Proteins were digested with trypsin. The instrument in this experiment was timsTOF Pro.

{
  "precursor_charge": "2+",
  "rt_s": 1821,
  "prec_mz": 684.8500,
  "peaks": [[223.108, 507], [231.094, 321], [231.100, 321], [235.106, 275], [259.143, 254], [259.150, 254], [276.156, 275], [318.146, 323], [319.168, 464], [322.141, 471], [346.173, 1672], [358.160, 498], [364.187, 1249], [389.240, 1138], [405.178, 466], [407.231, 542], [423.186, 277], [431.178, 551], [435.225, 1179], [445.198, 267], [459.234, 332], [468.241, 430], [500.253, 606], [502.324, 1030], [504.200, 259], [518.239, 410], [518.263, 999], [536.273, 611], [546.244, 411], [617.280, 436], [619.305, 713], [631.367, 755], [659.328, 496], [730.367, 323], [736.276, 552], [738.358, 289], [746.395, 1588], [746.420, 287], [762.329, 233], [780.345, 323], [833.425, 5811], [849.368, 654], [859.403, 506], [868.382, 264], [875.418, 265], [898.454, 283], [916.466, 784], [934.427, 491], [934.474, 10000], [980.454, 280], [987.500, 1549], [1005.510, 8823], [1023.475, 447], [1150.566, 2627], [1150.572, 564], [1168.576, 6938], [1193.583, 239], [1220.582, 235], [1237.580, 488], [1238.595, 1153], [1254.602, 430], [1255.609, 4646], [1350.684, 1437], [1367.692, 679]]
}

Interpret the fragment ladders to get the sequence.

For precursor m/z 684.8500 and charge 2+: neutral mass 1367.685 Da.

y series from the C-terminal end, starting value H2O + H+ (19.018):
y2 276.156: +257.138 = perhaps E + K, or R + T (order unknown)
y3 389.240: +113.084 = L/I
y4 502.324: +113.084 = L/I
y5 631.367: +129.043 = E
y6 746.395: +115.028 = D
y7 833.425: +87.030 = S
y8 934.474: +101.049 = T
y9 1005.510: +71.036 = A
y10 1168.576: +163.066 = Y
y11 1255.609: +87.033 = S
Step from the last y ion to MH+: 113.08 = L/I

Starting from a proton (1.007), the b series reads from the N-terminus:
b? 364.187: +363.180 = residues left unassigned
b? 435.225: +71.038 = A
b? 536.273: +101.048 = T
b? 980.454: +444.181 = residues left unassigned
What remains between the final b ion and the whole peptide (MH+, less water)? 370.23 = residues left unassigned

Sequence with mass gaps: LSYATSDELL[257.138]. L = Leu or Ile.

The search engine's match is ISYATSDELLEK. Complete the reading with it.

EK accounts for the 257.138 gap (calc. 257.138).
The whole peptide comes to 1367.682 Da, against 1367.685 measured.

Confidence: 99%
Ion assignments: int. YA at 235.11 | y2 at 276.16 | int. SYA at 322.14 | b3-H2O at 346.17 | int. DEL at 358.16 | b3 at 364.19 | y3 at 389.24 | a4 at 407.23 | int. SYAT at 423.19 | b4 at 435.23 | y4 at 502.32 | b5-H2O at 518.26 | b5 at 536.27 | y11-H2O++ at 619.31 | y5 at 631.37 | y6 at 746.40 | y7 at 833.43 | b8-H2O at 849.37 | y8-H2O at 916.47 | y8 at 934.47 | b9 at 980.45 | y9-H2O at 987.50 | y9 at 1005.51 | y10-H2O at 1150.57 | y10 at 1168.58 | y11 at 1255.61